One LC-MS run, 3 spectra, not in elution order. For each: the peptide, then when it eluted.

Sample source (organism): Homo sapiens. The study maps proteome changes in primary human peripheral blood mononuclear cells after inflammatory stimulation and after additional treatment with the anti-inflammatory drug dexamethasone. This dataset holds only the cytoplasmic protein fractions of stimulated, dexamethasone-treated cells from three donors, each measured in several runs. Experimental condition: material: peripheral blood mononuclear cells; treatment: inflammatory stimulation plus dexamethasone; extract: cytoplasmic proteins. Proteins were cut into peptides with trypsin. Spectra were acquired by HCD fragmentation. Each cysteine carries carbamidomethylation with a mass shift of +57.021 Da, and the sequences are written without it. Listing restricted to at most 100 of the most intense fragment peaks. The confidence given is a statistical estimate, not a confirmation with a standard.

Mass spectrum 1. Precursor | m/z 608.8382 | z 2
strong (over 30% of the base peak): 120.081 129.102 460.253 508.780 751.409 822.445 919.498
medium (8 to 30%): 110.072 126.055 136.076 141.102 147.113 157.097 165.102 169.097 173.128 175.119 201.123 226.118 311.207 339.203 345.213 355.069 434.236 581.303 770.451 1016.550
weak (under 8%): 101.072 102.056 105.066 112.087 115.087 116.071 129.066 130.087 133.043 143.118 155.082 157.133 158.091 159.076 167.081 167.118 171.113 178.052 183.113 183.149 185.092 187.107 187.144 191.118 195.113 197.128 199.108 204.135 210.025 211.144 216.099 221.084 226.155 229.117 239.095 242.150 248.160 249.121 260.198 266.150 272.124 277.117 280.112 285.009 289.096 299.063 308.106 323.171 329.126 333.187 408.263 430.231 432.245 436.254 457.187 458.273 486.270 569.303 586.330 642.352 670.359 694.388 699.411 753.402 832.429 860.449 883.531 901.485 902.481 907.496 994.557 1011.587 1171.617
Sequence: LSPPAGLFTSAR
Match probability: 99%
Fragment matches:
175.119	y1
333.187	y3
434.236	y4
581.303	y5
694.388	y6
751.409	y7
822.445	y8
919.498	y9
460.253	y9(2+)
1016.550	y10
508.780	y10(2+)
201.123	b2
158.091	y1-NH3
901.485	y9-H2O
183.113	b2-H2O
173.128	a2
101.072	int. AG-CO
129.066	int. AG
141.102	int. PA-CO
143.118	int. GL-CO
157.097	int. SP-CO
159.076	int. SA
167.081	int. SP-H2O
167.118	int. PP-CO
169.097	int. PA
171.113	int. GL
185.092	int. SP
195.113	int. PP
226.118	int. PAG
242.150	int. AGL
249.121	int. FT
266.150	int. PPA
323.171	int. PPAG
339.203	int. PAGL
436.254	int. PPAGL
486.270	int. PAGLF
112.087	R-NH3 immonium
120.081	F immonium
Retention time: 111.7 min

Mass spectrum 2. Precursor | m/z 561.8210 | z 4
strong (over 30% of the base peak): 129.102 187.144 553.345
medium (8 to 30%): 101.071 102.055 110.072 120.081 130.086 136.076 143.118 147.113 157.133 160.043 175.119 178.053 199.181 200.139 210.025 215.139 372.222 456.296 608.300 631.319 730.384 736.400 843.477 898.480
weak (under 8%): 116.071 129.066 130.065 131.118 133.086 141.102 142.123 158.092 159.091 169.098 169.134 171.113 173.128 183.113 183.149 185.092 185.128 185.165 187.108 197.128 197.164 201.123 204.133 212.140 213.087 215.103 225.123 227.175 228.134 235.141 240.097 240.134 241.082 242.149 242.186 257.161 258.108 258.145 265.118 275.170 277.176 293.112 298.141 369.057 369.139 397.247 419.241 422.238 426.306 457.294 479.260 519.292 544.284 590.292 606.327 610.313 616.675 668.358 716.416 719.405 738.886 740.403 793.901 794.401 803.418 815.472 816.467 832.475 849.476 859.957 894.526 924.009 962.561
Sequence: TLALKLQEQEQLLKEGFQK
Match probability: 99%
Fragment matches:
147.113	y1
275.170	y2
422.238	y3
479.260	y4
240.134	y4(2+)
608.300	y5
736.400	y6
849.476	y7
962.561	y8
738.886	y12(2+)
215.139	b2
129.102	y1-H2O
130.086	y1-NH3
257.161	y2-H2O
258.145	y2-NH3
590.292	y5-H2O
730.384	y12-NH3(2+)
793.901	y13-H2O(2+)
794.401	y13-NH3(2+)
197.128	b2-H2O
187.144	a2
426.306	int. LALK
101.071	Q immonium
102.055	E immonium
120.081	F immonium
Retention time: 128.4 min

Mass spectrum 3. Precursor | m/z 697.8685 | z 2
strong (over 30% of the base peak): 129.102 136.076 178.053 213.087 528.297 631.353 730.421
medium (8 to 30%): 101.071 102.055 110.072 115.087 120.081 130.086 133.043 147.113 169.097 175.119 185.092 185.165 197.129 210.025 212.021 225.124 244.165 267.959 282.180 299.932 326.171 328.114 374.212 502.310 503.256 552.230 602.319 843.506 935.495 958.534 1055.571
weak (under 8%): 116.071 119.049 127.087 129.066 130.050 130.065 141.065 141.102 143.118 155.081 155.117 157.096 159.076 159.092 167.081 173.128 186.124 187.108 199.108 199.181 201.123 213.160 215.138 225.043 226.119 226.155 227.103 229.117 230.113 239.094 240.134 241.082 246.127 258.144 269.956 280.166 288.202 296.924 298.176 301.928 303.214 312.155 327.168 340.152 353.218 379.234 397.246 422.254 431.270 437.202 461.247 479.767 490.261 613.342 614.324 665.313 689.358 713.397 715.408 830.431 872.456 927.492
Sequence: (-17.03)-QLDPDLVEAQRK
Match probability: 99%
Fragment matches:
147.113	y1
303.214	y2
431.270	y3
502.310	y4
631.353	y5
730.421	y6
843.506	y7
422.254	y7(2+)
958.534	y8
479.767	y8(2+)
528.297	y9(2+)
225.124	b2
340.152	b3
437.202	b4
552.230	b5
665.313	b6
129.102	y1-H2O
130.086	y1-NH3
613.342	y5-H2O
614.324	y5-NH3
713.397	y6-NH3
197.129	a2
312.155	a3
689.358	precursor-NH3(2+)
326.171	int. LDP
328.114	int. DPD
101.071	Q immonium
102.055	E immonium
Retention time: 92.4 min